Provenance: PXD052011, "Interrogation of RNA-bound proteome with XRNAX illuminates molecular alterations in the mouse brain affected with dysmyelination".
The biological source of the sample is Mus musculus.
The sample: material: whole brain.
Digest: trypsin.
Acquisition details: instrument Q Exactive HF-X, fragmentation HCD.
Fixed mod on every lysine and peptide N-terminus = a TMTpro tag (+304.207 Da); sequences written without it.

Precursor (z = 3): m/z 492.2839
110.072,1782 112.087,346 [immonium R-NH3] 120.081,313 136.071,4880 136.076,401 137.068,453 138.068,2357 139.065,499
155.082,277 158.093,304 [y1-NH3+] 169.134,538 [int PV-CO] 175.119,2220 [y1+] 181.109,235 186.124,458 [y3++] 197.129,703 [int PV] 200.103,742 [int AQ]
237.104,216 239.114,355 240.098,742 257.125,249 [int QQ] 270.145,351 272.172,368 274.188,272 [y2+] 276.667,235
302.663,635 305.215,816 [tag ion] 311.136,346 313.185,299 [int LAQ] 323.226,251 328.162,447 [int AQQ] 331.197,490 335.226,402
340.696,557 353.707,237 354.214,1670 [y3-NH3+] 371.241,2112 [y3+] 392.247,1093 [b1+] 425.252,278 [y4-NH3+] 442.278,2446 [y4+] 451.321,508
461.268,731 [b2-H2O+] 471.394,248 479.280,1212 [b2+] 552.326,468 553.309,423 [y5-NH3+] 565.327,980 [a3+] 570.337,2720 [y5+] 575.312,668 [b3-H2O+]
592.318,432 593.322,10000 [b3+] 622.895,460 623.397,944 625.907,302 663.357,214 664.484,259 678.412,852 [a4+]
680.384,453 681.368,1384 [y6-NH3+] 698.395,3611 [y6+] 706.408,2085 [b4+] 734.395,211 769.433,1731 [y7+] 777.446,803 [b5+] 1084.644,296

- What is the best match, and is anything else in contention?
  SSNLAQQAPVR
Conf.: confident, 99%

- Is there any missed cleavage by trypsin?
  None were missed.